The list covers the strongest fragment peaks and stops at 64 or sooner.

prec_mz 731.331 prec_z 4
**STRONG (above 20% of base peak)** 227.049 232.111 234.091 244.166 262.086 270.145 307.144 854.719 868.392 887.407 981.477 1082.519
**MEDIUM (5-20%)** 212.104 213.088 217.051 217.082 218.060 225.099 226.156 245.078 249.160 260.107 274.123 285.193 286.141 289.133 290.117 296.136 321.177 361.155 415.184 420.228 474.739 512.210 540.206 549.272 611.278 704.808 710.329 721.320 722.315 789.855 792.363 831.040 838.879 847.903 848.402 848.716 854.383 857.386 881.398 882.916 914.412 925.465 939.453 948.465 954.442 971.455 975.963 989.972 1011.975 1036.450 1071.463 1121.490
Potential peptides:
1) TC[Carbamidomethyl]VADESHAGC[Carbamidomethyl]EK[Carboxymethyl]SLHTLFGDELC[Carbamidomethyl]K (0.35)
2) none of these (0.65)
What each peak is: b2 at 262.086 | y2 at 307.144 | y22+++ at 854.719 | int(C[Carbamidomethyl]V-CO) at 232.111 | a2 at 234.091 | y7 at 868.392 | y9 at 1082.519 | y8 at 981.477 | y6 at 721.320 | y4 at 549.272 | y17++ at 1011.975 | y3 at 420.228 | y2-H2O at 289.133 | b3 at 361.155 | int(SH) at 225.099 | y21+++ at 831.040 | int(GC[Carbamidomethyl]) at 218.060 | int(DE) at 245.078 | int(LC[Carbamidomethyl]) at 274.123 | int(SHA) at 296.136 | int(VADE) at 415.184 | int(VAD) at 286.141 | b20-NH3++ at 1121.490 | int(C[Carbamidomethyl]V) at 260.107 | int(ES) at 217.082 | y2-NH3 at 290.117

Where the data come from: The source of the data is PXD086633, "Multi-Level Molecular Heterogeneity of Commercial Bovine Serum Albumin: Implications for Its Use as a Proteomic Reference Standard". Sample: Bos taurus. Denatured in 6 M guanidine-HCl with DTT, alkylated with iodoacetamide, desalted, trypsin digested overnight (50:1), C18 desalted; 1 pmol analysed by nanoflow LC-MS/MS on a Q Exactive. Recorded for this sample: material: commercial serum albumin preparation; commercial source: VWR; extract: reduced, carbamidomethylated, trypsin digest. The digesting enzyme was trypsin. Mass spectrometer: Q Exactive. Fragmentation method: HCD.